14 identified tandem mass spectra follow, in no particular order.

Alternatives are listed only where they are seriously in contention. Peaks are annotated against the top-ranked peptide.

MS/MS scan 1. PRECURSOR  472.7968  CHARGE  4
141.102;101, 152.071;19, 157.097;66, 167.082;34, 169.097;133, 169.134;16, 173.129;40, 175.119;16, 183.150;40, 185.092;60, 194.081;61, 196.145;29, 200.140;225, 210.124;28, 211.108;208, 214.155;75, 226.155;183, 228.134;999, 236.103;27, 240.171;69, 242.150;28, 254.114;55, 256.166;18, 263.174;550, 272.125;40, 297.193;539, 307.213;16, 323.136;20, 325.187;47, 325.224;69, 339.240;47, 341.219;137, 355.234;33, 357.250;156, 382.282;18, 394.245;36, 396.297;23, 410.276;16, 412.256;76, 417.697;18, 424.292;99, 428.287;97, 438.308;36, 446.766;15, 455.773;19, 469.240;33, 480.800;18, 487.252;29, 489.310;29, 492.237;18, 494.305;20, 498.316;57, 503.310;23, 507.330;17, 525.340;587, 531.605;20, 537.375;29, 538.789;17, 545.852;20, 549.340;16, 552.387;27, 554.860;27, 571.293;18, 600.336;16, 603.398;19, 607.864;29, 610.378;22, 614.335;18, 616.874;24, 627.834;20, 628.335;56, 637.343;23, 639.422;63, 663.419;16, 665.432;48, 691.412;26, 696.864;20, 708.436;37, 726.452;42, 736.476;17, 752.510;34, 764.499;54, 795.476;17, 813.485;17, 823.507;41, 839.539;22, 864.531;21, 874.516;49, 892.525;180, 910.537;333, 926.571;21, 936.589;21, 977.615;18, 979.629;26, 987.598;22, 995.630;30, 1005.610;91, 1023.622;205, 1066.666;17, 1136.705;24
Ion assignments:
357.25	y(3)+ +KPL
428.29	y(4)+ +A
525.34	y(5)+ +P
263.17	y(5)++
228.13	b(2)+ +VQ
341.22	b(3)+ +I
665.43	b(6)+ +PKV
764.50	b(7)+ +V
979.63	b(9)+ +KS
339.24	y(3)-H2O+
410.28	y(4)-H2O+
708.44	y(7)-NH3+
446.77	y(9)-NH3++
210.12	b(2)-H2O+
211.11	b(2)-NH3+
549.34	b(5)-NH3+
616.87	b(12)-H2O++
200.14	a(2)+
141.10	PA-CO internal
157.10	SP-CO internal
167.08	SP-H2O internal
169.10	PA internal
185.09	SP internal
214.16	QI-CO internal
226.16	PK internal
242.15	QI internal
254.11	SPS-H2O internal
272.13	SPS internal
297.19	PAK internal
325.22	PKV internal
394.25	PAKP internal
412.26	VKSP internal
424.29	PKVV internal
438.31	IPKV internal
552.39	PKVVK internal
639.42	PKVVKS internal
Interpretation: VQIPKVVKSPSSLPAKPL
Estimated probability: 90%
Modifications: none | Chemical formula: C88H154N22O23 | Explained intensity: 68%

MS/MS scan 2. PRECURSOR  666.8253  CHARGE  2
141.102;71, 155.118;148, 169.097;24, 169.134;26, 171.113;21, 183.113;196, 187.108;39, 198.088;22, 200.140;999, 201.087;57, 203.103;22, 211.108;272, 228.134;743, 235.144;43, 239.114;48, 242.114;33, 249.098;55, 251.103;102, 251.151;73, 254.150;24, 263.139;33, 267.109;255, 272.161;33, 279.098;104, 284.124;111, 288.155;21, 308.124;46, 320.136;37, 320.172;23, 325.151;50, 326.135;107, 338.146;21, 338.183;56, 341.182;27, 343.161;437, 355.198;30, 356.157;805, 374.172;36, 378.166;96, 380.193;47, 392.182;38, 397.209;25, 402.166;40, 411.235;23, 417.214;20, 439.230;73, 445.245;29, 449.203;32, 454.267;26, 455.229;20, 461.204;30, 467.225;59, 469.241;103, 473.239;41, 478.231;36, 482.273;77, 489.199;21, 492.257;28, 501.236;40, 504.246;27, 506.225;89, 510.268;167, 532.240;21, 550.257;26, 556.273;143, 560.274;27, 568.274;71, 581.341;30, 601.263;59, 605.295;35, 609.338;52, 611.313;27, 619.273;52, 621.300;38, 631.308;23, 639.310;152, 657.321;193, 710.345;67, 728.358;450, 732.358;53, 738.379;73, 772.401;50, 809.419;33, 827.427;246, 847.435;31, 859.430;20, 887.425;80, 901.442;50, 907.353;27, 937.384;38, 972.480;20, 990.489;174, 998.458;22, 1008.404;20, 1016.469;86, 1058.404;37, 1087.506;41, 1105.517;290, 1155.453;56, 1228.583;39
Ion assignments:
356.16	y(3)+ +HEA
469.24	y(4)+ +I
556.27	y(5)+ +S
657.32	y(6)+ +T
728.36	y(7)+ +A
827.43	y(8)+ +V
990.49	y(9)+ +Y
1105.52	y(10)+ +D
228.13	b(2)+ +NL
343.16	b(3)+ +D
506.23	b(4)+ +Y
605.30	b(5)+ +V
201.09	y(2)-H2O+
338.15	y(3)-H2O+
639.31	y(6)-H2O+
710.35	y(7)-H2O+
809.42	y(8)-H2O+
972.48	y(9)-H2O+
1087.51	y(10)-H2O+
211.11	b(2)-NH3+
325.15	b(3)-H2O+
326.14	b(3)-NH3+
489.20	b(4)-NH3+
200.14	a(2)+
478.23	a(4)+
171.11	VA internal
235.14	YV-CO internal
239.11	HE-CO internal
249.10	HE-H2O internal
251.10	DY-CO internal
251.15	IH internal
254.15	VAT-H2O internal
263.14	YV internal
267.11	HE internal
272.16	VAT internal
279.10	DY internal
320.17	SIH-H2O internal
338.18	SIH internal
378.17	DYV internal
380.19	IHE internal
392.18	LDY internal
439.23	TSIH internal
449.20	DYVA internal
467.23	SIHE internal
Interpretation: NLDYVATSIHEA
Estimated probability: 99%
Modifications: none | Chemical formula: C58H89N15O21 | Explained intensity: 72%

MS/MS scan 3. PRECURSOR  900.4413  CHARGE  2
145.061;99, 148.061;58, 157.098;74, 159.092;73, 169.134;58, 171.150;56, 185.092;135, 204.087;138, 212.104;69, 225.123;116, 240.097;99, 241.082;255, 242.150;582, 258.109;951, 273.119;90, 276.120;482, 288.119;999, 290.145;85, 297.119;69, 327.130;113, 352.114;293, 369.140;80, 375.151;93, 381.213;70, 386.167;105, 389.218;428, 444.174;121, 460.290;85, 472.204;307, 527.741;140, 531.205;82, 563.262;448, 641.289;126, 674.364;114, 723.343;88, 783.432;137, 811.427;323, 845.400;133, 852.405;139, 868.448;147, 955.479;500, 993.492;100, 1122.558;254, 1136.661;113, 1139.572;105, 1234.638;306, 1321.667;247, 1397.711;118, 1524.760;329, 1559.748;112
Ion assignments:
148.06	y(1)+ +E
276.12	y(2)+ +Q
845.40	y(8)+
242.15	b(2)+ +LQ
389.22	b(3)+ +F
674.36	b(5)+ +VW
811.43	b(6)+ +H
868.45	b(7)+ +G
955.48	b(8)+ +S
1139.57	b(10)+ +PS
1524.76	b(14)+
258.11	y(2)-H2O+
386.17	y(3)-H2O+
444.17	y(4)-NH3+
531.21	y(5)-NH3+
225.12	b(2)-NH3+
1234.64	b(11)-H2O+
1321.67	b(12)-H2O+
783.43	a(6)+
145.06	GS internal
157.10	SP-CO internal
185.09	SP internal
273.12	SGQ internal
159.09	imm W
Interpretation: LQFVWHGSPSLSGQQE
Estimated probability: 99%
Modifications: none | Chemical formula: C81H118N22O25 | Explained intensity: 56%

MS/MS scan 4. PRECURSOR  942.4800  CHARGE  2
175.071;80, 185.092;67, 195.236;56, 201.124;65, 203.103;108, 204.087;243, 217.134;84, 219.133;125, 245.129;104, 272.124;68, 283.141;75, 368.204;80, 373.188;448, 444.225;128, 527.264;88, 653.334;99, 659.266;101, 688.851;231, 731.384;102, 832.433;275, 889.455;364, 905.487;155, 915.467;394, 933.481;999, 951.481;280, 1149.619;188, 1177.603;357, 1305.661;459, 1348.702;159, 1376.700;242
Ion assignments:
219.13	y(2)+ +SL
951.48	y(9)+
368.20	b(4)+
731.38	b(7)+ +VTY
832.43	b(8)+ +T
933.48	b(9)+ +T
1177.60	b(11)+ +PF
1305.66	b(12)+ +Q
653.33	b(12)++
1376.70	b(13)+ +A
688.85	b(13)++
201.12	y(2)-H2O+
915.47	b(9)-H2O+
905.49	a(9)+
1348.70	a(13)+
175.07	SS internal
185.09	TT-H2O internal
203.10	TT internal
217.13	PF-CO internal
245.13	PF internal
373.19	PFQ internal
444.23	PFQA internal
Interpretation: GPGRVTYTTPFQATTSSL
Estimated probability: 90%
Modifications: none | Chemical formula: C83H130N22O28 | Explained intensity: 81%

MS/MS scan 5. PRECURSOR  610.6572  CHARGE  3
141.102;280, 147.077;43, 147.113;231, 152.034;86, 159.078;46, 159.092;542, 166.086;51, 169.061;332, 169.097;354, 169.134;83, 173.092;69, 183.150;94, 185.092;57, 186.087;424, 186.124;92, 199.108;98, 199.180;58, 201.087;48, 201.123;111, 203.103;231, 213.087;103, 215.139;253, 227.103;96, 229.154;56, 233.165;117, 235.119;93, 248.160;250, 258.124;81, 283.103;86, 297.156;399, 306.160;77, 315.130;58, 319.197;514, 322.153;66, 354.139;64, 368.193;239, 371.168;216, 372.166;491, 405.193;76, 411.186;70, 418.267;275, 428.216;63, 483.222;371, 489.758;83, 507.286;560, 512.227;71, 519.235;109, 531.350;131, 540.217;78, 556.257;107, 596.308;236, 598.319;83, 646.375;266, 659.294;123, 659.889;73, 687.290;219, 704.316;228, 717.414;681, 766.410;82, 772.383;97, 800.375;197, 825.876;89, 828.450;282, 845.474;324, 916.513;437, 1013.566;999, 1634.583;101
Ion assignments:
147.11	y(1)+ +K
248.16	y(2)+ +T
319.20	y(3)+ +A
418.27	y(4)+ +V
531.35	y(5)+ +I
646.38	y(6)+ +D
717.41	y(7)+ +A
845.47	y(8)+ +Q
916.51	y(9)+ +A
1013.57	y(10)+ +P
507.29	y(10)++
186.09	b(2)+ +GQ
371.17	b(4)+ +NA
704.32	b(6)+ +WF
201.12	y(4)-NH3++
828.45	y(8)-NH3+
169.06	b(2)-NH3+
283.10	b(3)-NH3+
354.14	b(4)-NH3+
540.22	b(5)-NH3+
687.29	b(6)-NH3+
800.38	b(7)-NH3+
141.10	PA-CO internal
169.10	PA internal
173.09	AT internal
258.12	AW internal
297.16	PAQ internal
315.13	QAD internal
368.19	PAQA internal
372.17	NAW internal
405.19	AWF internal
428.22	QADI internal
483.22	PAQAD internal
519.24	NAWF internal
596.31	PAQADI internal
159.09	imm W
Interpretation: GQNAWFLPAQADIVATK
Estimated probability: 99%
Modifications: none | Chemical formula: C84H128N22O24 | Explained intensity: 78%

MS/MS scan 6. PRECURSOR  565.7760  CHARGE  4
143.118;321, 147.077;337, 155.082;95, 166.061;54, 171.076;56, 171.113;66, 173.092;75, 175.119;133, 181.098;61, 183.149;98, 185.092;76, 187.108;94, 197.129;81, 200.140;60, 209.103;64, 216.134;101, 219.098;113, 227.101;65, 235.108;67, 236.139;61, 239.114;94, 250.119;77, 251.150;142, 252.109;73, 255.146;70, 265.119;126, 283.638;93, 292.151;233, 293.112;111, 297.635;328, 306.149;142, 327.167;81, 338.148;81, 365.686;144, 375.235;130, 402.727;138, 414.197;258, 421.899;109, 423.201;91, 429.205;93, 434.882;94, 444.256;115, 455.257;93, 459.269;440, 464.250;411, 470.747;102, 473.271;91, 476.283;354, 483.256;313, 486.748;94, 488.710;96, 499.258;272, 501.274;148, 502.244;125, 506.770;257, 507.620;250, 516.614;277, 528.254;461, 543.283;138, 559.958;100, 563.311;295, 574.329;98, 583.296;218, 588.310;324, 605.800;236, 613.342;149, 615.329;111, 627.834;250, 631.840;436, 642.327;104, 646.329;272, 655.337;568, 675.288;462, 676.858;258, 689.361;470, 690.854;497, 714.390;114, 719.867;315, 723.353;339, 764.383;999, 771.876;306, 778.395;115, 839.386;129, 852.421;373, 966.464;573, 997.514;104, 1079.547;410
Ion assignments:
459.27	y(4)+
588.31	y(5)+ +E
689.36	y(6)+ +T
852.42	y(7)+ +Y
966.46	y(8)+ +N
1079.55	y(9)+ +I
719.87	y(13)++
528.25	b(5)+
675.29	b(6)+ +M[Oxidation]
338.15	b(6)++
171.11	y(2)-H2O+
Interpretation: AARDNM[Oxidation]FSGSKINYTENRAV
Estimated probability: 90%
Modifications: oxidation on M6 | Chemical formula: C94H150N30O33S | Explained intensity: 23%

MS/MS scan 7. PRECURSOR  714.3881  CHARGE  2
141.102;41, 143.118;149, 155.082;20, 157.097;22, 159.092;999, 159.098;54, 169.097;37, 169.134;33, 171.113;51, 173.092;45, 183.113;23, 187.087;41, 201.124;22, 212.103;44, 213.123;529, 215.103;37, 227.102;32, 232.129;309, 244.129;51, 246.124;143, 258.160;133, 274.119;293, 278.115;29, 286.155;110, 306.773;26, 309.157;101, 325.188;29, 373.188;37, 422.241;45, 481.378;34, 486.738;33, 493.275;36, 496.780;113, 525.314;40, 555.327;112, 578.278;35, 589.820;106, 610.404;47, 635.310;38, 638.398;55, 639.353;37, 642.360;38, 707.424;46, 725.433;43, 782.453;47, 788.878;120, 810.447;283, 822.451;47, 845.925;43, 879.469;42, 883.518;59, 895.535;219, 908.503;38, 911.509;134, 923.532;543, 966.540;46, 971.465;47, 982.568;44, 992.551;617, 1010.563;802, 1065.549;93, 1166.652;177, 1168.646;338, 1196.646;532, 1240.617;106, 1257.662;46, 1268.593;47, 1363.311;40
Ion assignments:
232.13	y(2)+ +VN
1257.66	y(11)+
171.11	b(2)+ +AV
555.33	b(5)+ +DIR
642.36	b(6)+ +S
810.45	b(8)+ +PA
923.53	b(9)+ +I
1010.56	b(10)+ +S
1196.65	b(11)+ +W
215.10	y(2)-NH3+
992.55	b(10)-H2O+
496.78	b(10)-H2O++
589.82	b(11)-H2O++
639.35	b(12)-H2O++
143.12	a(2)+
782.45	a(8)+
895.54	a(9)+
982.57	a(10)+
1168.65	a(11)+
141.10	PA-CO internal
169.10	PA internal
183.11	IS-H2O internal
201.12	IS internal
246.12	SW-CO internal
258.16	WV-CO internal
274.12	SW internal
286.16	WV internal
373.19	SWV internal
159.09	imm W
Interpretation: AVDIRSPAISWVN
Estimated probability: 99%
Modifications: none | Chemical formula: C64H102N18O19 | Explained intensity: 71%

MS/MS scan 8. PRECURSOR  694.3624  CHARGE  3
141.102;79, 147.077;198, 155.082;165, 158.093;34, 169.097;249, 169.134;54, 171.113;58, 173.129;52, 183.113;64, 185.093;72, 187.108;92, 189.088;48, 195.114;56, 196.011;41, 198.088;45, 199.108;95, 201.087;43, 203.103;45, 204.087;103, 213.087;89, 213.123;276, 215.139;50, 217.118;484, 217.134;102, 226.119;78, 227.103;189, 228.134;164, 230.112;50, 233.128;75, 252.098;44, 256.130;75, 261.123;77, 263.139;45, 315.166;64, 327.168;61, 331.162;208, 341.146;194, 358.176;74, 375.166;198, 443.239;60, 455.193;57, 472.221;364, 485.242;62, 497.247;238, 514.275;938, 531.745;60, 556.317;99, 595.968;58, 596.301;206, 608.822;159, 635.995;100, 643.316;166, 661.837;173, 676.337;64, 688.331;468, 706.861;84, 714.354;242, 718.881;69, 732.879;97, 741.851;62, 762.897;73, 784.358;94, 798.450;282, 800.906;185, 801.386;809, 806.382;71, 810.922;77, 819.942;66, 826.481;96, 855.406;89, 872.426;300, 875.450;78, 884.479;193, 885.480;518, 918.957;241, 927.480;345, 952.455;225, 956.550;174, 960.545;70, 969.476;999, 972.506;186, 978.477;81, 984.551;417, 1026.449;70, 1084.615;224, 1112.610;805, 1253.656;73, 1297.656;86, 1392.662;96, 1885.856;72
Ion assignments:
261.12	y(2)+ +QN
514.28	y(4)+ +PR
643.32	y(5)+ +E
714.35	y(6)+ +A
801.39	y(7)+ +S
872.43	y(8)+ +A
969.48	y(9)+ +P
485.24	y(9)++
762.90	y(14)++
927.48	y(17)++ +SEL
228.13	b(3)+ +GAV
315.17	b(4)+ +S
826.48	b(8)+
984.55	b(10)+ +SA
1112.61	b(11)+ +Q
497.25	y(4)-NH3+
784.36	y(7)-NH3+
855.41	y(8)-NH3+
952.46	y(9)-NH3+
810.92	y(15)-NH3++
875.45	y(16)-NH3++
918.96	y(17)-NH3++
956.55	a(10)+
1084.62	a(11)+
141.10	PA-CO internal
169.10	PA internal
171.11	AV internal
187.11	VS internal
199.11	EP-CO internal
201.09	AE internal
226.12	QP internal
227.10	EP internal
230.11	ASA internal
256.13	PAS internal
327.17	PASA internal
443.24	RSAQ internal
Interpretation: GAVSELLRSAQPASAEPRQN
Estimated probability: 99%
Modifications: none | Chemical formula: C86H145N29O31 | Explained intensity: 54%

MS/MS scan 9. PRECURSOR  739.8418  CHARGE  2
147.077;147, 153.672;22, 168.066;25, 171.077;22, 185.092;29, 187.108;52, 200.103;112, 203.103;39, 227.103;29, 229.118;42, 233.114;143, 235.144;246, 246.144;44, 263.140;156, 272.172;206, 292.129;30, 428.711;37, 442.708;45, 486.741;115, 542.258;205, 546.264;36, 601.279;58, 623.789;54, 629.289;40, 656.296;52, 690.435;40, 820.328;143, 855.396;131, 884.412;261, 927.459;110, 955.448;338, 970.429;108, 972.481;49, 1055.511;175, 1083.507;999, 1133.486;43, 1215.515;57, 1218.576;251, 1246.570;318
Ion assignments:
233.11	y(2)+ +VD
229.12	b(2)+ +LD
629.29	b(5)+ +DER
884.41	b(8)+ +SPA
442.71	b(8)++
955.45	b(9)+ +A
1083.51	b(10)+ +Q
542.26	b(10)++
1246.57	b(11)+ +Y
623.79	b(11)++
927.46	a(9)+
1055.51	a(10)+
1218.58	a(11)+
185.09	SP internal
200.10	AQ internal
235.14	YV-CO internal
263.14	YV internal
292.13	QY internal
Interpretation: LDDERSPAAQYVD
Estimated probability: 99%
Modifications: none | Chemical formula: C62H95N17O25 | Explained intensity: 71%

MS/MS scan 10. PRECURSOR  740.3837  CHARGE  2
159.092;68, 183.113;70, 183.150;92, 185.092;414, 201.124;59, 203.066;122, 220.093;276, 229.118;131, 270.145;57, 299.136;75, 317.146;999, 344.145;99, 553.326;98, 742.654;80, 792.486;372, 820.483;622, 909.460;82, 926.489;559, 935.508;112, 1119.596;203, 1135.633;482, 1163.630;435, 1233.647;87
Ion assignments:
220.09	y(2)+ +SN
317.15	y(3)+ +P
926.49	y(8)+
229.12	b(2)+ +LD
344.15	b(3)+ +D
1163.63	b(10)+
203.07	y(2)-NH3+
299.14	y(3)-H2O+
909.46	y(8)-NH3+
1119.60	y(10)-NH3+
1233.65	y(11)-H2O+
201.12	a(2)+
1135.63	a(10)+
185.09	PS internal
553.33	PIWR internal
159.09	imm W
Interpretation: LDDPIWRGPLPSN
Estimated probability: 90%
Modifications: none | Chemical formula: C67H102N18O20 | Explained intensity: 75%

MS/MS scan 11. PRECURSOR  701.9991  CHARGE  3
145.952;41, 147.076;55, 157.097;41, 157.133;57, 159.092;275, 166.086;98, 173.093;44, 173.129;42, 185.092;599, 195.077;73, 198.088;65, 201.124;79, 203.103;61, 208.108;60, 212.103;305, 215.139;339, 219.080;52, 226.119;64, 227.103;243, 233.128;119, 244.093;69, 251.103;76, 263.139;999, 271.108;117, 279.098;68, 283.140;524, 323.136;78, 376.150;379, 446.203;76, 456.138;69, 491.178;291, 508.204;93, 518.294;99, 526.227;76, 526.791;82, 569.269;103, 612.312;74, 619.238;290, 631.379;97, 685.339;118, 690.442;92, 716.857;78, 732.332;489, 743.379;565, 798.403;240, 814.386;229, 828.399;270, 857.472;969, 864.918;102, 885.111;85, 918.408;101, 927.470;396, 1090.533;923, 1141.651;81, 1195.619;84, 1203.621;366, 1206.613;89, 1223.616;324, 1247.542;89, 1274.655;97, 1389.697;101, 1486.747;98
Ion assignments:
166.09	y(1)+ +F
263.14	y(2)+ +P
685.34	y(5)+ +RHE
814.39	y(6)+ +E
927.47	y(7)+ +I
1090.53	y(8)+ +Y
1203.62	y(9)+ +I
1274.66	y(10)+ +A
743.38	y(12)++ +PN
864.92	y(14)++ +DQ
376.15	b(3)+ +DPY
491.18	b(4)+ +D
619.24	b(5)+ +Q
798.40	y(13)-H2O++
195.08	b(2)-H2O+
185.09	a(2)+
212.10	PN internal
226.12	QP internal
227.10	EP internal
244.09	DQ internal
251.10	YD-CO internal
279.10	YD internal
283.14	PNA internal
Interpretation: DPYDQPNAIYIERHEPF
Estimated probability: 99%
Modifications: none | Chemical formula: C96H134N24O30 | Explained intensity: 58%

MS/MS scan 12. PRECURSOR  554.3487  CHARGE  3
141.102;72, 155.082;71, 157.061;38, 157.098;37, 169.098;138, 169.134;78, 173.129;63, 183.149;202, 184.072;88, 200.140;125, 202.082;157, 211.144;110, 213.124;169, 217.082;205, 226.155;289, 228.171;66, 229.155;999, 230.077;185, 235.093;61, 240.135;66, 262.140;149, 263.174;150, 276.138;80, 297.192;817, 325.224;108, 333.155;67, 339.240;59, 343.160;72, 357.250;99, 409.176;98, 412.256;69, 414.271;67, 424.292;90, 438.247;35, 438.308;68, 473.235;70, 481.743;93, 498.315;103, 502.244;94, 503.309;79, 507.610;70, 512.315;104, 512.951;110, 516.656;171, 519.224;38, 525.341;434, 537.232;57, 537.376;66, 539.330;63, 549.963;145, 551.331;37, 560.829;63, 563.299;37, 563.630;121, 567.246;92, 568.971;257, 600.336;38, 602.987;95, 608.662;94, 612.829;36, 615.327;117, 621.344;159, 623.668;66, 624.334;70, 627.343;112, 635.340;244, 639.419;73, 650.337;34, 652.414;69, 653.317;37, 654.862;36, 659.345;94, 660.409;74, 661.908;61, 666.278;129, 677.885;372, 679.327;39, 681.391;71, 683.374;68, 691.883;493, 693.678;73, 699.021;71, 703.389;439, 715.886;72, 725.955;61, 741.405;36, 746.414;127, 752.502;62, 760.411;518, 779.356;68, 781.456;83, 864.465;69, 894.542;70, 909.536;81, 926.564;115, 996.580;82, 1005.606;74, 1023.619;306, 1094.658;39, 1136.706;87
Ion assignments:
229.16	y(2)+ +PL
357.25	y(3)+ +K
525.34	y(5)+ +PA
263.17	y(5)++
909.54	y(9)+
996.58	y(10)+ +S
661.91	y(13)++ +VVK
725.96	y(14)++ +K
516.66	y(15)+++ +P
211.14	b(2)+ +IP
339.24	b(3)+ +K
438.31	b(4)+ +V
537.38	b(5)+ +V
752.50	b(7)+ +KS
1023.62	b(10)+ +PSS
512.32	b(10)++
1136.71	b(11)+ +L
1005.61	b(10)-H2O+
503.31	b(10)-H2O++
183.15	a(2)+
297.19	PAK internal
325.22	PKV internal
412.26	VKSP internal
414.27	VVKS internal
424.29	PKVV internal
639.42	PKVVKS internal
Interpretation: IPKVVKSPSSLPAKPL
Estimated probability: 99%
Modifications: none | Chemical formula: C78H137N19O20 | Explained intensity: 36%

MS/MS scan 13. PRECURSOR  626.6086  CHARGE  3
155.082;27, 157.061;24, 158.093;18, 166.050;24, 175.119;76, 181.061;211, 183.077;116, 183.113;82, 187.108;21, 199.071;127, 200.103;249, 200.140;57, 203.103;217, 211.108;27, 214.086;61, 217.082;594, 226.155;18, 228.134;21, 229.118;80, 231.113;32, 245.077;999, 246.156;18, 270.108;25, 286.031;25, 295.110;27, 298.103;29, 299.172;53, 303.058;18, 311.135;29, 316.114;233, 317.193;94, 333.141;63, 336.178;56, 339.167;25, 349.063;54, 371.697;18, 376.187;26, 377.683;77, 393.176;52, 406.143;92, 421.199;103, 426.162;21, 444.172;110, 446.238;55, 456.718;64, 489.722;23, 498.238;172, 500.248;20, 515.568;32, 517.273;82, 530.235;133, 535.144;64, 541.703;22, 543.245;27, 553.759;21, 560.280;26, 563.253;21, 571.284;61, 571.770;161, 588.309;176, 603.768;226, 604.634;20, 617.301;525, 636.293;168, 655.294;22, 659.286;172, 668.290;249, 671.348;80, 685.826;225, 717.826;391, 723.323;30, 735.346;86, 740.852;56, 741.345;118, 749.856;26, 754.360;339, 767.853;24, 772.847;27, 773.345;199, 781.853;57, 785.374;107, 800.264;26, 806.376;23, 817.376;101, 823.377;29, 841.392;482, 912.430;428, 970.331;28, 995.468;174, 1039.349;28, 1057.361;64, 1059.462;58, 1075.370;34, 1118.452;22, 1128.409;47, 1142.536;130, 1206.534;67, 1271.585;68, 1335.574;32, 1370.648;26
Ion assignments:
175.12	y(1)+ +R
246.16	y(2)+ +A
317.19	y(3)+ +A
446.24	y(4)+ +E
560.28	y(5)+ +N
617.30	y(6)+ +G
754.36	y(7)+ +H
377.68	y(7)++
841.39	y(8)+ +S
421.20	y(8)++
912.43	y(9)+ +A
456.72	y(9)++
1059.46	y(10)+ +M[Oxidation]
530.24	y(10)++
1206.53	y(11)+ +F
603.77	y(11)++
1335.57	y(12)+ +E
668.29	y(12)++
717.83	y(13)++ +V
781.85	y(14)++ +Q
817.38	y(15)++ +A
245.08	b(2)+ +DE
316.11	b(3)+ +A
444.17	b(4)+ +Q
543.25	b(5)+ +V
158.09	y(1)-NH3+
823.38	y(8)-H2O+
995.47	y(10)-CH4SO+
498.24	y(10)-CH4SO++
1142.54	y(11)-CH4SO+
571.77	y(11)-CH4SO++
1271.59	y(12)-CH4SO+
636.29	y(12)-CH4SO++
659.29	y(12)-H2O++
1370.65	y(13)-CH4SO+
685.83	y(13)-CH4SO++
749.86	y(14)-CH4SO++
772.85	y(14)-H2O++
773.35	y(14)-NH3++
785.37	y(15)-CH4SO++
298.10	b(3)-H2O+
426.16	b(4)-H2O+
217.08	a(2)+
200.10	AQ internal
200.14	QV-CO internal
211.11	VE-H2O internal
228.13	QV internal
229.12	VE internal
295.11	FM[Oxidation] internal
299.17	AQV internal
376.19	VEF internal
Interpretation: DEAQVEFM[Oxidation]ASHGNEAAR
Estimated probability: 99%
Modifications: oxidation on M8 | Chemical formula: C76H116N24O30S | Explained intensity: 75%

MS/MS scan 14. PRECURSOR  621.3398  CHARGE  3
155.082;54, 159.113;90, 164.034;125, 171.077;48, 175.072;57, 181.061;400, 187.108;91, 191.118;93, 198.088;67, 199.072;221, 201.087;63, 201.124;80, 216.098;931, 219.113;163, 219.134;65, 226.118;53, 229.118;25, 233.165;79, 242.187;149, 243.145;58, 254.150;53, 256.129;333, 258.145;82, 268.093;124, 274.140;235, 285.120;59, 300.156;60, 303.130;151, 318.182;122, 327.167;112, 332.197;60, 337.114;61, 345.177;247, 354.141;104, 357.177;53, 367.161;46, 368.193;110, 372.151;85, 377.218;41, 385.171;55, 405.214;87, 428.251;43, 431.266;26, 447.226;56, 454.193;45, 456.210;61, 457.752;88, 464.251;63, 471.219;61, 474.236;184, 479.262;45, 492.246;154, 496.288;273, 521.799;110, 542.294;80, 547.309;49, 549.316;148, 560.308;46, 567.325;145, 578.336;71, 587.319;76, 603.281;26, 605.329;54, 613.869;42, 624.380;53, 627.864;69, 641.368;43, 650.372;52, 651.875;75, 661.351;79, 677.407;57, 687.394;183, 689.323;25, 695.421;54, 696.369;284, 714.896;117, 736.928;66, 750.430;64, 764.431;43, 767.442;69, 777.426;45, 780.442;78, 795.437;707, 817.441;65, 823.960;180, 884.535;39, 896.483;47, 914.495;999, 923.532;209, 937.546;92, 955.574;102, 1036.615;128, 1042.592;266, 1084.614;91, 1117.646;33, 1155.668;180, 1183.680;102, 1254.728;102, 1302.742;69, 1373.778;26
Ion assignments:
219.13	y(2)+ +VT
547.31	y(5)+ +KAE
661.35	y(6)+ +N
817.44	y(8)+ +GV
914.50	y(9)+ +P
457.75	y(9)++
1042.59	y(10)+ +K
521.80	y(10)++
1155.67	y(11)+ +I
578.34	y(11)++
1302.74	y(12)+ +F
651.88	y(12)++
1373.78	y(13)+ +A
687.39	y(13)++
736.93	y(14)++ +V
780.44	y(15)++ +S
823.96	y(16)++ +S
216.10	b(2)+ +SQ
303.13	b(3)+ +S
201.12	y(2)-H2O+
896.48	y(9)-H2O+
198.09	b(2)-H2O+
199.07	b(2)-NH3+
285.12	b(3)-H2O+
372.15	b(4)-H2O+
471.22	b(5)-H2O+
689.32	b(7)-H2O+
254.15	PGV internal
256.13	SSV-H2O internal
258.15	SVA internal
274.14	SSV internal
300.16	AEV internal
318.18	VAF internal
332.20	AFI internal
345.18	SSVA internal
368.19	PGVN internal
405.21	SVAF internal
428.25	KAEV internal
431.27	VAFI internal
496.29	PGVNK internal
567.33	PGVNKA internal
Interpretation: SQSSVAFIKPGVNKAEVT
Estimated probability: 99%
Modifications: none | Chemical formula: C82H136N22O27 | Explained intensity: 52%

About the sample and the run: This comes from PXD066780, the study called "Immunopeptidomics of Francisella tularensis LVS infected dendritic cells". Keep in mind that nobody digested this sample with a protease before measuring it. These spectra were measured on Q Exactive.